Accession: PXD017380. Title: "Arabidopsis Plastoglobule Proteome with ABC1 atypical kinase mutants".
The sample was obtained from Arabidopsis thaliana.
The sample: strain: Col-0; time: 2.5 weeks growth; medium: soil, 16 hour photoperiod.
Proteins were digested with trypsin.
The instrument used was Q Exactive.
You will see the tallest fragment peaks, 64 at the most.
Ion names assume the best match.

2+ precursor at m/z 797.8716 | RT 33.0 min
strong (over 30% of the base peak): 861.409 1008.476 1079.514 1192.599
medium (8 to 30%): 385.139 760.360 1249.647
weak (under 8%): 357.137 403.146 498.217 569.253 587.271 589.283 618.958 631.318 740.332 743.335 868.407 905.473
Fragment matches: y5 at 631.318, y6 +E at 760.360, y7 +T at 861.409, y8 +F at 1008.476, y9 +A at 1079.514, y10 +I at 1192.599, b4 at 403.146, b6 +IA at 587.271, y6-NH3 at 743.335, b4-H2O at 385.139, b5-H2O at 498.217, b6-H2O at 569.253
Proposed peptide: GDTEIAFTENVDQR
Posterior probability: 0.90
Mods: none
Calculated mass: 1593.7271 Da
Explained intensity: 90%
Cleavages seen: 6 of 13
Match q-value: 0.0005
Precursor neutral mass: 1593.729 Da
Cleavage: one end was not made by the enzyme
Residues the ladder does not order: G1-E4, N10-R14